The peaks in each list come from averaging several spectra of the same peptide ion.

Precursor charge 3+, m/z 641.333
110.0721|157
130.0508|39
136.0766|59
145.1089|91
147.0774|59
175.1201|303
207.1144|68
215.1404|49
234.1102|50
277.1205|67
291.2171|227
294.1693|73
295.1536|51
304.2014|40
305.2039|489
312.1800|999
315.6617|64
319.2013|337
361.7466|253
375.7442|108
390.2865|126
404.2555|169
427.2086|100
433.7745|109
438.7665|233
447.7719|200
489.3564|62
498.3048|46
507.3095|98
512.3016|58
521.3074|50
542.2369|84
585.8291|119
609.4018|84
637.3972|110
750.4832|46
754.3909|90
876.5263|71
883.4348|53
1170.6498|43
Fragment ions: 291.2171 is y1 | 390.2865 is y2 | 489.3564 is y3 | 145.1089 is intact tag
Candidate: (+144.10)-NIETDDEEETLVVK(+144.10) - uncertain, 60%

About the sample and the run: Species sampled: Plasmodium falciparum. Fragmentation method: HCD.